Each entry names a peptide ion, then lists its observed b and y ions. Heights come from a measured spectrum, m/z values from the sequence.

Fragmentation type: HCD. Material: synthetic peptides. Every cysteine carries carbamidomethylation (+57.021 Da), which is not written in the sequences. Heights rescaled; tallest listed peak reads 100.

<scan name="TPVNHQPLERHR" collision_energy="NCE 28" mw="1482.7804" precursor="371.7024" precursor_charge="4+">
<Mz>404.233 461.585 593.813 175.119 429.234 468.262 536.792 396.211 643.347 358.197</Mz>
<height>100 67 48 31 27 25 17 16 16 8</height>
<ion>"y6²⁺" "y11³⁺" "y9²⁺" "y1" "y10³⁺" "y7²⁺" "y8²⁺" "y9³⁺" "y10²⁺" "y8³⁺"</ion>
</scan>

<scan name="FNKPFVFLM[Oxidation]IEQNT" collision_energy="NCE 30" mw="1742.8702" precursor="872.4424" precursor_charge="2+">
<Mz>733.403 993.556 234.108 1140.591 362.167 262.119 880.472 570.799 1382.718 1253.675 390.214 634.335 120.066 1510.776 497.281 487.266 1354.671 691.862 812.913 627.341</Mz>
<height>100 63 60 54 50 47 45 38 34 30 29 25 18 16 13 9 8 8 7 5</height>
<ion>"b6" "b8" "y2" "b9" "y3" "b2" "b7" "b9²⁺" "b11" "b10" "b3" "b5" "y1" "b12" "b8²⁺" "b4" "y11" "b11²⁺" "b13²⁺" "b10²⁺"</ion>
</scan>

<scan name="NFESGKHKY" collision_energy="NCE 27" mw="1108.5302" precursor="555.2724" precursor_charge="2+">
<Mz>182.081 464.735 848.426 719.383 498.251 262.119 310.176 447.235 391.161 424.717 995.495 663.310 478.193</Mz>
<height>100 67 41 32 31 28 16 14 13 6 6 6 4</height>
<ion>"y1" "b8²⁺" "y7" "y6" "y8²⁺" "b2" "y2" "y3" "b3" "y7²⁺" "y8" "b6" "b4"</ion>
</scan>

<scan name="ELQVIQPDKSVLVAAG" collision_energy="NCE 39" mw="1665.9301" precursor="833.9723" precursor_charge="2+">
<Mz>371.193 470.261 147.076 243.134 711.404 583.345 1138.610 1237.679 218.114 1350.763 956.541 569.809</Mz>
<height>100 46 21 20 18 14 14 11 7 5 3 2</height>
<ion>"b3" "b4" "y2" "b2" "b6" "b5" "b10" "b11" "y3" "b12" "y10" "b10²⁺"</ion>
</scan>

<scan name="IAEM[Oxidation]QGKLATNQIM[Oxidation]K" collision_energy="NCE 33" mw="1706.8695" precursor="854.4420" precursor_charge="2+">
<Mz>294.148 185.128 934.503 651.330 314.171 821.419 407.232 461.206 762.381 774.381 887.466 958.503 1119.619 147.113 649.334 750.381 1062.598</Mz>
<height>100 54 51 42 40 38 36 21 20 19 18 16 16 15 15 14 13</height>
<ion>"y2" "b2" "y8" "b12²⁺" "b3" "y7" "y3" "b4" "y13²⁺" "b7" "b8" "b9" "y10" "y1" "y5" "y6" "y9"</ion>
</scan>

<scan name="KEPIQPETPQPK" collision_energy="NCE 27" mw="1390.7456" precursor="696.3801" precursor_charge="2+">
<Mz>567.811 796.420 1134.615 244.166 596.340 1148.595 924.479 632.333 469.277 258.145 468.282 570.325 1263.658 923.483 822.436 462.743 1037.563 623.327 699.367 355.198 1020.536 147.113 1245.647 519.285 693.393 574.801 398.714 372.224</Mz>
<height>100 79 49 32 21 21 17 15 11 10 8 8 6 6 5 5 4 2 1 1 1 1 1 1 1 1 1 1</height>
<ion>"y10²⁺" "y7" "y10" "y2" "b5" "b10" "y8" "y11²⁺" "y4" "b2" "b4" "y5" "y11" "b8" "b7" "y8²⁺" "y9" "b11²⁺" "y6" "b3" "b9" "y1" "b11" "y9²⁺" "b6" "b10²⁺" "y7²⁺" "y3"</ion>
</scan>

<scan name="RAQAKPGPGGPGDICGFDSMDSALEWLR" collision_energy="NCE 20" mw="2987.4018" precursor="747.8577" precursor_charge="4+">
<Mz>760.375 731.865 651.849 716.409 989.505 603.325 623.628 833.910 934.939 474.282 891.423 874.478 595.307 175.119 734.662 787.446 288.203 1137.007 735.340 556.275 1120.546 1000.459 1258.071 1322.604 1207.578 705.651 507.253 1057.973 796.035 758.341 839.049 594.618 560.776 434.902 1101.489 358.708 901.076 437.743 661.806 1193.549 843.866 667.309 460.757 488.246 278.172 427.241 495.256 537.794 555.336 1526.694 763.851 878.409 397.207 1351.110 1469.673 394.227</Mz>
<height>100 86 85 81 76 74 71 61 60 59 56 41 37 34 33 33 32 30 28 17 16 15 15 15 13 12 12 11 11 10 9 9 8 6 6 6 5 5 4 4 4 4 3 3 3 2 2 2 2 2 2 2 2 2 1 1</height>
<ion>"b16²⁺" "b15²⁺" "b14²⁺" "y5" "y8" "y4" "b19³⁺" "b17²⁺" "b19²⁺" "y3" "b18²⁺" "y7" "b13²⁺" "y1" "b22³⁺" "y6" "y2" "b23²⁺" "y12²⁺" "b17³⁺" "y9" "b20²⁺" "b25²⁺" "y11" "y10" "b21³⁺" "b16³⁺" "b21²⁺" "b24³⁺" "b23³⁺" "b25³⁺" "b18³⁺" "y9²⁺" "b14³⁺" "b22²⁺" "y5²⁺" "b26³⁺" "y7²⁺" "y11²⁺" "b24²⁺" "y14²⁺" "b20³⁺" "b10²⁺" "b15³⁺" "b5²⁺" "b4" "y8²⁺" "b12²⁺" "b5" "y13" "y13²⁺" "y25³⁺" "b13³⁺" "b26²⁺" "y12" "y6²⁺"</ion>
</scan>

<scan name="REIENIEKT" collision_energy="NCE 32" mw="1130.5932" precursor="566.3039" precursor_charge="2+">
<Mz>884.447 755.405 642.321 248.160 528.278 1012.542 377.203 399.235 120.066 321.664 378.206 506.775 286.151 264.642 604.330</Mz>
<height>100 41 40 23 9 5 5 4 2 2 1 1 1 1 1</height>
<ion>"b7" "b6" "b5" "y2" "b4" "b8" "y3" "b3" "y1" "b5²⁺" "b6²⁺" "b8²⁺" "b2" "b4²⁺" "y5"</ion>
</scan>

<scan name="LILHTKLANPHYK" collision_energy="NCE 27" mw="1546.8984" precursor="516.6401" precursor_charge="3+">
<Mz>661.372 604.830 227.175 717.914 147.113 544.288 536.301 729.368 1071.595 310.176 842.452 619.872 701.404 970.547 421.730 658.331 340.259</Mz>
<height>100 35 28 21 15 15 14 10 10 9 8 8 5 5 5 4 4</height>
<ion>"y11²⁺" "y10²⁺" "b2" "y12²⁺" "y1" "y4" "y9²⁺" "y6" "y9" "y2" "y7" "b11²⁺" "b12²⁺" "y8" "y7²⁺" "y5" "b3"</ion>
</scan>